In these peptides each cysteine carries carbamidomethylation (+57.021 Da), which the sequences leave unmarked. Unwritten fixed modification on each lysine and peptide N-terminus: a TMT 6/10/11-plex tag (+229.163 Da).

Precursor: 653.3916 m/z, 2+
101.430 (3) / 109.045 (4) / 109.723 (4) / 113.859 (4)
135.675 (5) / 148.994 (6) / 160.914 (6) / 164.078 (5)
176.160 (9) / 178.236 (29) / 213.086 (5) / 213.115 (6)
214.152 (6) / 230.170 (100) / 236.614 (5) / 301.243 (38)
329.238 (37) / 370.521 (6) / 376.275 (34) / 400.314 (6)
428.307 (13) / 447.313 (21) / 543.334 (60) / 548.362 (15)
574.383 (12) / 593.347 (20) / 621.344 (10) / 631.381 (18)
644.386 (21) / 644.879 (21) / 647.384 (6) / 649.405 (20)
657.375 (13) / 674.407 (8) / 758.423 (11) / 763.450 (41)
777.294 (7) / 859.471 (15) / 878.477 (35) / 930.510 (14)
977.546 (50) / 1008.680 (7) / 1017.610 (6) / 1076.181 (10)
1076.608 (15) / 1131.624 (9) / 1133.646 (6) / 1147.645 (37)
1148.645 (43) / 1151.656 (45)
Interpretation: VVDNTTAK (confidence 0.99)
PTMs: only the fixed ones
Mass error: -1.5 ppm
Cleavages seen: 7 of 7
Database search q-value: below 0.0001
Protein: small monomeric GTPase (SAP30BP, A0ABI8ARW6)
Interpreted peaks:
101.430 (3) [?] / 109.045 (4) [?] / 109.723 (4) [?] / 113.859 (4) [?]
135.675 (5) [?] / 148.994 (6) [?] / 160.914 (6) [?] / 164.078 (5) [?]
176.160 (9) [?] / 178.236 (29) [?] / 213.086 (5) [?] / 213.115 (6) [?]
214.152 (6) [?] / 230.170 (100) [tag ion] / 236.614 (5) [?] / 301.243 (38) [a1]
329.238 (37) [b1] / 370.521 (6) [?] / 376.275 (34) [y1] / 400.314 (6) [a2]
428.307 (13) [b2] / 447.313 (21) [y2] / 543.334 (60) [b3] / 548.362 (15) [y3]
574.383 (12) [?] / 593.347 (20) [?] / 621.344 (10) [?] / 631.381 (18) [?]
644.386 (21) [precursor-18(2+)] / 644.879 (21) [precursor-17(2+)] / 647.384 (6) [?] / 649.405 (20) [y4]
657.375 (13) [b4] / 674.407 (8) [?] / 758.423 (11) [b5] / 763.450 (41) [y5]
777.294 (7) [?] / 859.471 (15) [b6] / 878.477 (35) [y6] / 930.510 (14) [b7]
977.546 (50) [y7] / 1008.680 (7) [?] / 1017.610 (6) [?] / 1076.181 (10) [?]
1076.608 (15) [?] / 1131.624 (9) [?] / 1133.646 (6) [?] / 1147.645 (37) [?]
1148.645 (43) [?] / 1151.656 (45) [?]

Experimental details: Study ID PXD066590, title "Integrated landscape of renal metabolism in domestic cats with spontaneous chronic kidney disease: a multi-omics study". Origin (species): Felis catus. The digest was prepared with trypsin. These spectra were measured on Orbitrap Fusion Lumos.